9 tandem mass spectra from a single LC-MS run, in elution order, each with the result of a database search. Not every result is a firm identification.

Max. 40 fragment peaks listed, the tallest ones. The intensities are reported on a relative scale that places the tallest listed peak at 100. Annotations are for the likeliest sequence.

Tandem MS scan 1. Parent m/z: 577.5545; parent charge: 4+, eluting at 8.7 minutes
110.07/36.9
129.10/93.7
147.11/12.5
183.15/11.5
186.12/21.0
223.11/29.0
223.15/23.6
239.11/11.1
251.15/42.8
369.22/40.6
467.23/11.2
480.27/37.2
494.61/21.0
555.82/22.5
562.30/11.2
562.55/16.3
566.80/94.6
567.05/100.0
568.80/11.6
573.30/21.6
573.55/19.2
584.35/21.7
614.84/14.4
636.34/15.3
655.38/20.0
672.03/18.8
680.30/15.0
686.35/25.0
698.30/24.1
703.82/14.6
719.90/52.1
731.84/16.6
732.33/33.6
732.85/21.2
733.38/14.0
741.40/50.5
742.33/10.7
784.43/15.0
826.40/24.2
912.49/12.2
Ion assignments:
y3 +PPR	369.22
y5 +SK	584.35
y6 +A	655.38
y7 +E	784.43
y8 +Q	912.49
y11^2 +STK[Carbamyl]	636.34
y13^2 +PL	741.40
y13^3	494.61
y19^3	686.35
b2 +HL	251.15
b4 +SE	467.23
b7 +SSG	698.30
b8 +K	826.40
b11^2 +PLS	562.30
b7-H2O	680.30
a2	223.15
parent-NH3^4	573.30
imm H	110.07
parent-NH3^4 iso1	573.55
Putative peptide: HLSESSGKPLSTK[Carbamyl]QEASKPPR, probability 0.70; else HLSESSGK[Carbamyl]PLSTKQEASKPPR, probability 0.15

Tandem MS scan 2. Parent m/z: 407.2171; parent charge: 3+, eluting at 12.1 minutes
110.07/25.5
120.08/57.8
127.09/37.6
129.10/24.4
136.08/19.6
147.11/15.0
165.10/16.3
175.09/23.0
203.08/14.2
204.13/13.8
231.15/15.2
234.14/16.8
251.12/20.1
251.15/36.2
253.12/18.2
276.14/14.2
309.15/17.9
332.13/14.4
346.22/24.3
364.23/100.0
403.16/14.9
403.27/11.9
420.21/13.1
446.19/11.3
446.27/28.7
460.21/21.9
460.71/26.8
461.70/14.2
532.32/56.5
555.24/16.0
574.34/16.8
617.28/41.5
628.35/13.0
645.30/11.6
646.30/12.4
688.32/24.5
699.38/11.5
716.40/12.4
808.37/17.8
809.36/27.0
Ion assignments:
y1 +K	147.11
y2 +S	234.14
y4 +GE	420.21
y6 +NT[Dehydrated]	617.28
y6^2	309.15
y7 +A	688.32
b2 +HL	251.15
b3 +I	364.23
b4^2 +P	231.15
b5 +A	532.32
y1-H2O	129.10
b3-H2O	346.22
imm H	110.07
Putative peptide: HLIPAANT[Dehydrated]GESK, probability 0.85

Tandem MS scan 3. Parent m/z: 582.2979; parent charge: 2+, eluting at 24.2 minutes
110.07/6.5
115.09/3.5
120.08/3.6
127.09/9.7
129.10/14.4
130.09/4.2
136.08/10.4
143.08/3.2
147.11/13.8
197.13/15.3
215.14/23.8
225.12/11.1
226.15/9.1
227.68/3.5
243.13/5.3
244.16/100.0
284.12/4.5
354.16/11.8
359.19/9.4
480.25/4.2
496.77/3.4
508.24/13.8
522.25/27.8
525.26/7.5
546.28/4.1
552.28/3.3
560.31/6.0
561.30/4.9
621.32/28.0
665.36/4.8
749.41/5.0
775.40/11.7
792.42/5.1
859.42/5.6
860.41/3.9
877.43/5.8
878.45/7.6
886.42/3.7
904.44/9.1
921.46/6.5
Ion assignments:
y1 +K	147.11
y2 +P	244.16
y3 +D	359.19
y4 +Y	522.25
y5 +V	621.32
y6 +K[Carbamyl]	792.42
y7 +E	921.46
b2 +EL	243.13
y1-H2O	129.10
y1-NH3	130.09
y2-H2O	226.15
y6-NH3	775.40
y7-NH3	904.44
b2-H2O	225.12
b3-H2O	354.16
b4-H2O	525.26
a2	215.14
imm Y	136.08
Putative peptide: ELEK[Carbamyl]VYDPK, probability 0.90

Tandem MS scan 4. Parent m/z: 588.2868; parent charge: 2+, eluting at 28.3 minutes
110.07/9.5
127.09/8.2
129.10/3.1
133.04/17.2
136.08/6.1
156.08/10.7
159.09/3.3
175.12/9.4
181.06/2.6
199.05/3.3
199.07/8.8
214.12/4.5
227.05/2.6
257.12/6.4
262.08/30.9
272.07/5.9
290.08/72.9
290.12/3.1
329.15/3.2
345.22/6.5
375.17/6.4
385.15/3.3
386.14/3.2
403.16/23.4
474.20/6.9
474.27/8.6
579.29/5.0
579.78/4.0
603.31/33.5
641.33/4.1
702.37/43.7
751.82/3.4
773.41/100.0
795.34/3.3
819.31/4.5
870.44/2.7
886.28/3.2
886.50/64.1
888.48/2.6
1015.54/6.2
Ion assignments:
y1 +R	175.12
y3 +AV	345.22
y5 +EE	603.31
y6 +V	702.37
y7 +A	773.41
y8 +I	886.50
y9 +E	1015.54
b2 +C[Carbamidomethyl]E	290.08
b3 +I	403.16
b4 +A	474.20
b2-H2O	272.07
b3-H2O	385.15
a1	133.04
a2	262.08
a3	375.17
parent-H2O^2	579.29
parent-NH3^2	579.78
Putative peptide: C[Carbamidomethyl]EIAVEEAVR, probability 0.99

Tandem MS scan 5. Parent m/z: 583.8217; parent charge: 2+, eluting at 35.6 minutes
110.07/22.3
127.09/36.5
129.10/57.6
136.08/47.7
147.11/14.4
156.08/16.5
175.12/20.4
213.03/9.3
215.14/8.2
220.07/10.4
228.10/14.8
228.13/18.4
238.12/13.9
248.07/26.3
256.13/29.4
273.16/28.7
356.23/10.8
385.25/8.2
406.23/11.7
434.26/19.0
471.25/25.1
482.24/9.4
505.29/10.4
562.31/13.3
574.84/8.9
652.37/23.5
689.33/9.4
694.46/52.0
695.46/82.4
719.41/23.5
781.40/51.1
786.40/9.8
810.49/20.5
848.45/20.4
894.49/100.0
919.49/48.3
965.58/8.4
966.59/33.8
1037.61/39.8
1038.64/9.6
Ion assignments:
y1 +K	147.11
y4 +TGT	406.23
y5 +V	505.29
y6 +F	652.37
y7 +E	781.40
y8 +I	894.49
b2 +TK[Carbamyl]	273.16
b8	919.49
y1-H2O	129.10
b2-NH3	256.13
Putative peptide: TK[Carbamyl]IEFVTGTK, probability 0.85

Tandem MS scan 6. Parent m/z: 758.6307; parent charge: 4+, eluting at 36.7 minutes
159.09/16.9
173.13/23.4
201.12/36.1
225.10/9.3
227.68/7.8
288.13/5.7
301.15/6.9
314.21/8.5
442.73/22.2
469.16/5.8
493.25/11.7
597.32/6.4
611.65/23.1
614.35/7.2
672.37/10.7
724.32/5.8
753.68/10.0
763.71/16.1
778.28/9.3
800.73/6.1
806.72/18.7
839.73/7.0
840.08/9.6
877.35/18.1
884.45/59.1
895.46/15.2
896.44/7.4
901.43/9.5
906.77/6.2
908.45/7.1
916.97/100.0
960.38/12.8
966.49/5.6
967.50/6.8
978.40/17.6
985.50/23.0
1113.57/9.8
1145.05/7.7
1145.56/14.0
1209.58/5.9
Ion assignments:
y15^2	916.97
y15^3	611.65
y16^2 +V	966.49
y20^2	1145.05
y20^3	763.71
y21^2 +E	1209.58
y21^3	806.72
y24^3 +SNV	906.77
b2 +SL	201.12
b3 +L	314.21
b6 +SNV	614.35
y15-NH3^2	908.45
b6-NH3	597.32
a2	173.13
internal SNV	301.15
Putative peptide: SLLSNVEGDNAVPM[Oxidation]QHNNRPTQPLK[Carbamyl]GR, probability 0.10; else SLLSNVEGDNAVPMQHNNRP[Oxidation]TQPLK[Carbamyl]GR, probability 0.05; else SLLSNVEGDNAVP[Oxidation]MQHNNRPTQPLK[Carbamyl]GR, probability 0.05; else SLLSNVEGDNAVPMQHNNRPTQP[Oxidation]LK[Carbamyl]GR, probability 0.05

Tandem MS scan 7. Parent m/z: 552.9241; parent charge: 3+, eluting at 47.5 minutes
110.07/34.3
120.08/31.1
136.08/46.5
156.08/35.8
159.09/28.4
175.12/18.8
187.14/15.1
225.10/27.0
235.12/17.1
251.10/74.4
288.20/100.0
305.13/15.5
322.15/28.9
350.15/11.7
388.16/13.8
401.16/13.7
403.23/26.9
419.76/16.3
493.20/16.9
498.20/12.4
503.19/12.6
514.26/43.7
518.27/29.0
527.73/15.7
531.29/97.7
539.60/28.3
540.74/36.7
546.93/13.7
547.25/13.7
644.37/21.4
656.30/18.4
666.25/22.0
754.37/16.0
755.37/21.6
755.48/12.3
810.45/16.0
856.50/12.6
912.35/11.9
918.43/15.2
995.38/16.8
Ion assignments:
y1 +R	175.12
y2 +L	288.20
y3 +D	403.23
y4 +Q	531.29
y5 +I	644.37
b4	503.19
b5 +Y	666.25
b7 +YT[Dehydrated]	912.35
y4-NH3	514.26
y7-H2O	810.45
b8-H2O	995.38
b8-H2O^2	498.20
a2	251.10
parent-H2O^3	546.93
parent-NH3^3	547.25
internal SH	225.10
internal YSH	388.16
imm H	110.07
imm Y	136.08
Putative peptide: DYSHYYT[Dehydrated]TIQDLR, probability 0.50; else DYSHYYTT[Dehydrated]IQDLR, probability 0.40

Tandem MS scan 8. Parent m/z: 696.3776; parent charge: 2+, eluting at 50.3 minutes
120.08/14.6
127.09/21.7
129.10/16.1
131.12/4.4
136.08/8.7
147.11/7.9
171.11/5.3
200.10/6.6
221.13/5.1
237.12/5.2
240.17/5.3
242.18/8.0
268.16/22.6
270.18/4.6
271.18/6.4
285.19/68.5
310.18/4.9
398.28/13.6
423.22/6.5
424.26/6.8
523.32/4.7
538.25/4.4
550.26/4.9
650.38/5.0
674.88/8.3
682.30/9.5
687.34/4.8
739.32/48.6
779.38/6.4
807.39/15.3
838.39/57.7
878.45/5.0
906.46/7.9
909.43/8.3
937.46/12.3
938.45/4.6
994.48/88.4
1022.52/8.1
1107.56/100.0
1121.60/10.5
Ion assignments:
y1 +K	147.11
y3 +FE	423.22
y4 +D	538.25
y6 +GS	682.30
y7 +G	739.32
y8 +V	838.39
y9 +V	937.46
y10 +G	994.48
y11 +I	1107.56
b2 +IK[Carbamyl]	285.19
b3 +I	398.28
y1-H2O	129.10
b2-NH3	268.16
internal IG	171.11
internal IGV	270.18
imm F	120.08
Putative peptide: IK[Carbamyl]IGVVGGSDFEK, probability 0.90

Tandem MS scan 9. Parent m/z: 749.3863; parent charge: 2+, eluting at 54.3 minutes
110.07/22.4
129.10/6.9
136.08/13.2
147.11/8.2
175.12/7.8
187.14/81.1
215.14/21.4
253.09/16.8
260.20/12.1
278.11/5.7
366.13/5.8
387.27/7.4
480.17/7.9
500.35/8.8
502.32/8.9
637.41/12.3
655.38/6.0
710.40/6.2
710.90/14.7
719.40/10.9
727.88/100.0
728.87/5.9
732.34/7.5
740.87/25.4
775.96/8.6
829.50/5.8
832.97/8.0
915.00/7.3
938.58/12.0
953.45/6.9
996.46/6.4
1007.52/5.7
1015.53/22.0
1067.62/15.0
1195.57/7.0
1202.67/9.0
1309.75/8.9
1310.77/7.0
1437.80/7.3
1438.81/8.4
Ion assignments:
y1 +K	147.11
y2 +L	260.20
y4 +LE	502.32
y7 +VLD	829.50
b2 +HD	253.09
b8	996.46
y1-H2O	129.10
b3-H2O	366.13
b4-H2O	480.17
parent-NH3^2	740.87
imm H	110.07
Putative peptide: HDMNK[Carbamyl]VLDLELK, probability 0.40

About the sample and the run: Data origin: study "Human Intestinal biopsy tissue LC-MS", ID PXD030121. The sample analysed here came from Homo sapiens. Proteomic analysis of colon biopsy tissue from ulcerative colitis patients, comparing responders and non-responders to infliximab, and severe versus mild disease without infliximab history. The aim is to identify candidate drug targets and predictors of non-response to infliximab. The sample: material: colon biopsy tissue; clinical group: severe ulcerative colitis; treatment: none (no infliximab history). The protease here was trypsin. Precursors were fragmented using HCD; instrument: Orbitrap Exploris 480.